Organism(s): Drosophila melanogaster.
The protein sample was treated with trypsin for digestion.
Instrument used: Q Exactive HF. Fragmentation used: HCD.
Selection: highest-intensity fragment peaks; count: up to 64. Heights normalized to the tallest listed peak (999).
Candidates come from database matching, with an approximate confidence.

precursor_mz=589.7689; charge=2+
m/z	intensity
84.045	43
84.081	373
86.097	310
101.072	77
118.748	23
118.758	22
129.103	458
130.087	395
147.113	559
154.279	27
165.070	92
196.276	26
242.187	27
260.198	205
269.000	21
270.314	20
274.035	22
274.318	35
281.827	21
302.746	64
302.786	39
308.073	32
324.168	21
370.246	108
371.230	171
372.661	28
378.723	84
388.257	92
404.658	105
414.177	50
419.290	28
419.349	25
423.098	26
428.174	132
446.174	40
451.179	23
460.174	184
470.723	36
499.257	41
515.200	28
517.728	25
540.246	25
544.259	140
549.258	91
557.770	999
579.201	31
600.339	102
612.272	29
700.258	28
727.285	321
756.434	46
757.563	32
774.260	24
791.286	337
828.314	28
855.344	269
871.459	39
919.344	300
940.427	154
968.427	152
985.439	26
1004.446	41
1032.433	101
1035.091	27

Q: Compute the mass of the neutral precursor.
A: 1177.523 Da, where the mass equals 2 times (m/z − 1.00728).

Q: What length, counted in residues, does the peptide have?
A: Peptide length = 9 residues.

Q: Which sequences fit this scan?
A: {"M(ox)C(cam)DRPDQLK": "99%"}

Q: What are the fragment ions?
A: 84.045 is Q-NH3 immonium | 84.081 is K-NH3 immonium | 86.097 is L/I immonium | 101.072 is Q immonium | 129.103 is y1-H2O | 130.087 is y1-NH3 | 147.113 is y1 | 242.187 is y2-H2O | 260.198 is y2 | 308.073 is b2 | 370.246 is y3-H2O | 371.230 is y3-NH3 | 378.723 is y6(2+) | 388.257 is y3 | 423.098 is b3 | 460.174 is b7(2+) | 557.770 is prec-CH4SO(2+) | 579.201 is b4 | 600.339 is y5 | 727.285 is b6-CH4SO | 756.434 is y6 | 774.260 is b6-NH3 | 791.286 is b6 | 855.344 is b7-CH4SO | 871.459 is y7 | 919.344 is b7 | 968.427 is b8-CH4SO | 1032.433 is b8